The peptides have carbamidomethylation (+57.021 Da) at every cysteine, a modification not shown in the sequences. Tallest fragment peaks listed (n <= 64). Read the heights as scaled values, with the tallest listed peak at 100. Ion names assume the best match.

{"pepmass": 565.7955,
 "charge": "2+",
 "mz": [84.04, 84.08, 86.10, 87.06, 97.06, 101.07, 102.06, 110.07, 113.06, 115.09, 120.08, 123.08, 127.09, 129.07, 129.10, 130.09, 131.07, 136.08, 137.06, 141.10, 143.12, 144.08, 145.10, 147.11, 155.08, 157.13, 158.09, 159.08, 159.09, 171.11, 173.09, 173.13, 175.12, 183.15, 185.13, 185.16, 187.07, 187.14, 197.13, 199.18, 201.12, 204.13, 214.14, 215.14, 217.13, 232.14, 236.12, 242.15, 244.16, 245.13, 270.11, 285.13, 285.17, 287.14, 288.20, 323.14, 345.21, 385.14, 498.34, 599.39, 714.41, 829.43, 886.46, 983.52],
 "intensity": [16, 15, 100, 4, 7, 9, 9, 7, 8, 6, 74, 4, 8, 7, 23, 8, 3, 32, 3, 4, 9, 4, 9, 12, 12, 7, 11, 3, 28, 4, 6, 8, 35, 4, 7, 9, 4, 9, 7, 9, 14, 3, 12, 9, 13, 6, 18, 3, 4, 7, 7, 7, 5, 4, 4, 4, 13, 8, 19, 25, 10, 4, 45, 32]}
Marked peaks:
y1 +R	175.12
y2 +I	288.20
y4 +PI	498.34
y5 +T	599.39
y6 +D	714.41
y8 +GD	886.46
y9 +P	983.52
b2 +FP	245.13
y1-NH3	158.09
a2	217.13
internal PG-CO	127.09
internal PG	155.08
internal PGD	270.11
internal PGDD	385.14
L/I immonium	86.10
F immonium	120.08
Putative IDs:
1) FPGDDTPIIR | firm, 99%
Modified residues: none
Precursor error: -0.3 ppm
Share of listed intensity explained: 50%
From protein: Elongation factor Tu (tuf, A0A521G4R6)
Position in protein: 163-172
Order taken from the database: G3-D4, P7-I8

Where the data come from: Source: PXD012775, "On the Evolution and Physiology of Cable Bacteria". This one is from Candidatus Electronema. Sample conditions: material: freshwater sediment enrichment lysate. The enzyme used for digestion was trypsin. Instrument | Q Exactive. These are deconvoluted peaks, so an ion of higher charge, the precursor included, can appear at its 1+ m/z.